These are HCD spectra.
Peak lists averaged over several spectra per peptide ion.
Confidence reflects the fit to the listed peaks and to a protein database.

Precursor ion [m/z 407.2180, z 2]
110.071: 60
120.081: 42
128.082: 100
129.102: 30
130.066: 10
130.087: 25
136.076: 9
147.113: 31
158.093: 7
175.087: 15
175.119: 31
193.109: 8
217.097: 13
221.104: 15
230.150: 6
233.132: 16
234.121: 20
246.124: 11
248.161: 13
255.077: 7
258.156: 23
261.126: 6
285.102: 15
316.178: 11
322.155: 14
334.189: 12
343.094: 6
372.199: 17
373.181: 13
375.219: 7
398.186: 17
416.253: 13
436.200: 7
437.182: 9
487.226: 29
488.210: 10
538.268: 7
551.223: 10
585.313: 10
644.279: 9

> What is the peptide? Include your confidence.
HM(+15.99)LPATK - very high, 99%

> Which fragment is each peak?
{"110.071": "imm(H)", "147.113": "y1", "129.102": "y1-H2O", "130.087": "y1-NH3", "398.186": "b3", "221.104": "b2-CH4SO", "285.102": "b2", "416.253": "y4", "248.161": "y2", "334.189": "b3-CH4SO", "375.219": "precursor-CH4SO++", "230.150": "y2-H2O"}

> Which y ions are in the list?
y1, y2 and y4.

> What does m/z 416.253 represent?
Identity of m/z 416.253: y4 - the last 4 residues (PATK), charge 1+.